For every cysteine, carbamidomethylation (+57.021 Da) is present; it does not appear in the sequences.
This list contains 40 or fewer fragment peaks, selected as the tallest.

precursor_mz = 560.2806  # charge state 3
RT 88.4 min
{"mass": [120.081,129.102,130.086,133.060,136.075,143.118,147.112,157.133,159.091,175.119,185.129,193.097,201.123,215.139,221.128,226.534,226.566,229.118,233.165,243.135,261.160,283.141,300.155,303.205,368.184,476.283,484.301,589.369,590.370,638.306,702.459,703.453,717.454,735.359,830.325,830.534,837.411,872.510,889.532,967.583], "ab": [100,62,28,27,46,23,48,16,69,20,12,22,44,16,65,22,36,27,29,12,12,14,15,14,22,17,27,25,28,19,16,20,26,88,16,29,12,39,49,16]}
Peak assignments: 175.119: y1 +R, 638.306: y5, 735.359: y6 +P, 368.184: y6(2+), 283.141: internal-PNA, 300.155: internal-VEA, 120.081: imm(F)
Interpretation: MEGTIVEALPNAMFR - 0.60
Measured neutral mass: 1677.820 Da

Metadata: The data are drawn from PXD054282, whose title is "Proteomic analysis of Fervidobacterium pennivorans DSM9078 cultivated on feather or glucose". Species of origin: Fervidobacterium pennivorans DSM 9078. The study asks which enzymes the thermophilic anaerobe Fervidobacterium pennivorans DSM 9078 uses to degrade chicken feather keratin. Cells were grown with feather or glucose as the sole carbon source, and both the cellular proteome and the exoproteome were analysed by label-free shotgun proteomics. Experimental condition: strain: DSM 9078; genome: CP003260. Proteins were subjected to digestion with trypsin. Tandem mass spectra were obtained on Orbitrap Exploris 480.